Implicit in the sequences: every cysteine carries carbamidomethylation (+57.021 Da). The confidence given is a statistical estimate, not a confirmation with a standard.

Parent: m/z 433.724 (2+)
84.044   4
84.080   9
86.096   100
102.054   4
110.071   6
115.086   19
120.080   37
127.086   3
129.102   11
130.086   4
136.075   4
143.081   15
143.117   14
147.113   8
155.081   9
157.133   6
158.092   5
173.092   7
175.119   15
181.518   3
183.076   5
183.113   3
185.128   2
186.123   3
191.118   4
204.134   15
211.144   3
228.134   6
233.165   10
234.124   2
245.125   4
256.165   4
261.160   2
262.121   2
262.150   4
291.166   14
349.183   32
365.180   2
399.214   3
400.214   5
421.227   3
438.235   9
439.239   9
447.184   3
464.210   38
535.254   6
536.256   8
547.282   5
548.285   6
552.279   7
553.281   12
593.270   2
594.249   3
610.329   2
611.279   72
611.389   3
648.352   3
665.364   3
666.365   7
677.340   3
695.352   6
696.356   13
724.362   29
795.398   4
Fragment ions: 175.119 = y1 +R, 262.150 = y2 +S, 349.183 = y3 +S, 464.210 = y4 +D, 611.279 = y5 +F, 724.362 = y6 +L, 795.398 = y7 +A, 143.081 = b2 +AA, 256.165 = b3 +L, 158.092 = y1-NH3, 245.125 = y2-NH3, 447.184 = y4-NH3, 593.270 = y5-H2O, 594.249 = y5-NH3, 115.086 = a2, 157.133 = internal AL-CO, 185.128 = internal AL, 233.165 = internal LF-CO, 261.160 = internal LF, 86.096 = immonium L/I, 120.080 = immonium F
Suggested sequence: AALFDSSR
Estimated confidence: 99%
PTMs: none | Intensity explained: 61% | Protein's organism: Toxoplasma gondii | Order not fixed by the main ion series: none
Apparently also in the isolation window: EALNFSGK (2+, m/z 433.22): 147.113 = y1, 204.134 = y2, 291.166 = y3, 438.235 = y4, 552.279 = y5, 665.364 = y6

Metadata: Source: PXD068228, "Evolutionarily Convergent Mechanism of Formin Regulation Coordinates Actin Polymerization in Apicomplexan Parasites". The analysed material came from Toxoplasma gondii ME49. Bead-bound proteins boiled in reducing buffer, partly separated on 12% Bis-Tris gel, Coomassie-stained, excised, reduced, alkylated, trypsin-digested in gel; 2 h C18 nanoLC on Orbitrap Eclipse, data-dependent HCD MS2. Recorded for this sample: strain: ME49; extract: in-gel tryptic digest. The enzyme used for digestion was trypsin. Run on Orbitrap Eclipse.